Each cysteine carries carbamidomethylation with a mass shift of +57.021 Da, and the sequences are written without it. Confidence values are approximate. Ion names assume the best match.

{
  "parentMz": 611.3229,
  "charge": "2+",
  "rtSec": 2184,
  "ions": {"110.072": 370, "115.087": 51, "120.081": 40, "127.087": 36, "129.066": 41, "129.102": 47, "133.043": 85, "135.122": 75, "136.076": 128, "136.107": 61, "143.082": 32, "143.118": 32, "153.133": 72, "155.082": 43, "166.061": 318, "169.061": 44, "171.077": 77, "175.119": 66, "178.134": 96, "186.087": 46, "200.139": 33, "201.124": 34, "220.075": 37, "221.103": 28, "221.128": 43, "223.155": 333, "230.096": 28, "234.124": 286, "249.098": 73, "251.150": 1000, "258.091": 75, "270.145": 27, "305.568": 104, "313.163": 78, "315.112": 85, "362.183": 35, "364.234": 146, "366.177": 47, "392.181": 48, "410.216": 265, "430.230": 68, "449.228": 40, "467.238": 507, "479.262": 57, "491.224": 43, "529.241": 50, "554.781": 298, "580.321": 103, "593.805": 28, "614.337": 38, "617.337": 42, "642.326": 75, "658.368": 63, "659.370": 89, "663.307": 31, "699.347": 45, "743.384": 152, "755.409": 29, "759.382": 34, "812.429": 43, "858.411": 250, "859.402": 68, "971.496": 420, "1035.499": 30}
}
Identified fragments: y1 +K[+6.0201] 153.133 | y2 +C 313.163 | y3 +P 410.216 | y4 +G 467.238 | y5 +I 580.321 | y6 +Y 743.384 | y7 +D 858.411 | y8 +L 971.496 | y9++ +H 554.781 | b2 +LH 251.150 | b3 +L 364.234 | b4 +D 479.262 | b5 +Y 642.326 | b6 +I 755.409 | b7 +G 812.429 | y1-H2O 135.122 | y1-NH3 136.107 | y4-H2O 449.228 | a2 223.155 | a5 614.337 | int(GP-CO) 127.087 | int(GP) 155.082 | int(PC-CO) 230.096 | int(PC) 258.091 | int(GPC) 315.112 | int(HLD) 366.177 | int(LDY) 392.181 | int(HLDY) 529.241 | Imm-H 110.072 | Imm-C(cam) 133.043 | Imm-Y 136.076 | y7 13C 859.402
Putative peptide: LHLDYIGPCK[+6.0201] - firm
Molecular formula: C49[13C]6H86N14O15S | Calculated mass: 1220.6319 Da | Precursor error: -0.5 ppm | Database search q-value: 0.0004 | Protein match: SPARC (Sparc, P07214) | Protein positions: 140-149 | Species: Mus musculus | Measured neutral mass: 1220.631 Da

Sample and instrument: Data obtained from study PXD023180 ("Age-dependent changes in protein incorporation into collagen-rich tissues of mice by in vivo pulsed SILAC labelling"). The biological source of the sample is Mus musculus. Conditions of this sample: treatment: pulsed SILAC heavy lysine diet. The protein sample was treated with trypsin for digestion. Peptides were fragmented with HCD.